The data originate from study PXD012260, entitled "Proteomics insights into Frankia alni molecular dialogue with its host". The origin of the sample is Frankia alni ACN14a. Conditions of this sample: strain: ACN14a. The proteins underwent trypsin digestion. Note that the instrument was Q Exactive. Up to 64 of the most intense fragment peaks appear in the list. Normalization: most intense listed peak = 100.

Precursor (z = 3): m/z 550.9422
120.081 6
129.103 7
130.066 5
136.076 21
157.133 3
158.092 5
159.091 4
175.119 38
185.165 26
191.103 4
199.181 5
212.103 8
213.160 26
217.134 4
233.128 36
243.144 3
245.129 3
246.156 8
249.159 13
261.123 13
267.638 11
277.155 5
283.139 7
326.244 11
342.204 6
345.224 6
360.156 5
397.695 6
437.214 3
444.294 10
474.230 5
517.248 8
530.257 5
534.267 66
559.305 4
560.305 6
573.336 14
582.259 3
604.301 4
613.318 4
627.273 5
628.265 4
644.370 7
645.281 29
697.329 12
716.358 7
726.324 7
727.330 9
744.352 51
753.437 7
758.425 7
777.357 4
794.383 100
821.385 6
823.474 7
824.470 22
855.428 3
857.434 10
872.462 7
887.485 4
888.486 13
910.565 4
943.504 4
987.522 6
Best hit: KNTDADVIPYPFDR, almost certain, 99%
Modified residues: none; Elemental formula: C74H111N19O24; Precursor mass error: -0.1 ppm; Bond coverage: 9 of 13; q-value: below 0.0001; From protein: Glycosyl transferase (FRAAL1901, Q0RPI0); Measured neutral mass: 1649.805 Da
Fragment ions:
120.081 → Imm-F
136.076 → Imm-Y
158.092 → y1-NH3
175.119 → y1
217.134 → PF-CO internal
233.128 → PY-CO internal
243.144 → b2
245.129 → PF internal
261.123 → PY internal
267.638 → y4^2
360.156 → PFD internal
397.695 → y6^2
437.214 → y3
530.257 → b5
534.267 → y4
627.273 → b6-H2O
645.281 → b6
697.329 → y5
716.358 → a7
727.330 → b7-NH3
744.352 → b7
777.357 → y6-NH3
794.383 → y6
857.434 → b8
Another precursor seems to contribute: VLLVPNAANNAEVVAR (3+, m/z 550.65): b2 213.160, y2 246.156, b3 326.244, y3 345.224, y4 444.294, y5 573.336, y6 644.370, y8 872.462